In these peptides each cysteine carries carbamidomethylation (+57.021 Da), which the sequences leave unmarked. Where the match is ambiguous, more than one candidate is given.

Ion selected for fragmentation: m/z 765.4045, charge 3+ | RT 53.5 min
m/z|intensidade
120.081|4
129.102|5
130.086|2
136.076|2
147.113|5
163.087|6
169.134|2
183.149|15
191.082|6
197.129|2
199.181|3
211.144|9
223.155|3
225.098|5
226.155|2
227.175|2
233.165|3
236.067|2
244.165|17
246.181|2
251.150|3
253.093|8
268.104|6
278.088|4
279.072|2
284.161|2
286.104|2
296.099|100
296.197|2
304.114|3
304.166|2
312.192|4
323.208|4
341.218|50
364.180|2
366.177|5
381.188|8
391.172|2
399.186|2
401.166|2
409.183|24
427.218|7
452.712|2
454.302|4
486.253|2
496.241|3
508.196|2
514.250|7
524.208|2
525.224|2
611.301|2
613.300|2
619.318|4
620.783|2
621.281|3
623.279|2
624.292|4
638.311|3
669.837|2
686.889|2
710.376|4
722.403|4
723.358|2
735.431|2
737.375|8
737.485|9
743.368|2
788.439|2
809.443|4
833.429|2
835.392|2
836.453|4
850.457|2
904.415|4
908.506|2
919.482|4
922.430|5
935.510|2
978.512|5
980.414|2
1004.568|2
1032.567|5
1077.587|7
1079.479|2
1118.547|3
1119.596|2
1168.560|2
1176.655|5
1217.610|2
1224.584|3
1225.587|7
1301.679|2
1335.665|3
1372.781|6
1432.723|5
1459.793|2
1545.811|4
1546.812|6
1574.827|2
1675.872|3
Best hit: (+43.01)-DHIPITDSPVVVQQHMLPPK
Probability: 0.99
Modified residues: carbamylation on the N-terminus; Precursor error: +1.2 ppm; Species: Homo sapiens
Fragment ions: 147.113 -> y_1, 244.165 -> y_2, 341.218 -> y_3, 454.302 -> y_4, 722.403 -> y_6, 850.457 -> y_7, 978.512 -> y_8, 1077.587 -> y_9, 1176.655 -> y_10, 1372.781 -> y_12, 686.889 -> y_12^2, 1459.793 -> y_13, 1574.827 -> y_14, 1675.872 -> y_15, 296.099 -> b_2, 409.183 -> b_3, 619.318 -> b_5, 835.392 -> b_7, 922.430 -> b_8, 1118.547 -> b_10, 1217.610 -> b_11, 129.102 -> y_1-H2O, 130.086 -> y_1-NH3, 226.155 -> y_2-H2O, 323.208 -> y_3-H2O, 833.429 -> y_7-NH3, 278.088 -> b_2-H2O, 391.172 -> b_3-H2O, 904.415 -> b_8-H2O, 452.712 -> b_8-H2O^2, 268.104 -> a_2, 381.188 -> a_3, 169.134 -> int(PV-CO), 183.149 -> int(IP-CO), 197.129 -> int(PV), 211.144 -> int(IP), 223.155 -> int(HI-CO), 251.150 -> int(HI), 284.161 -> int(SPV), 286.104 -> int(TDS-H2O), 296.197 -> int(PVV), 304.114 -> int(TDS), 312.192 -> int(PIT), 399.186 -> int(DSPV), 401.166 -> int(TDSP), 427.218 -> int(PITD), 514.250 -> int(PITDS), 525.224 -> int(QQHM), 611.301 -> int(PITDSP)

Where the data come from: In terms of species, the sample is from Homo sapiens. Conditions of this sample: clinical group: histologically normal; time: adult; material: CD4+ T cells; extract: basic reversed-phase peptide fractionation; method: basic reversed-phase fractionation, LTQ Orbitrap Elite; fraction: 12. Digestion of the proteins employed trypsin. The peptide ions were fragmented by HCD.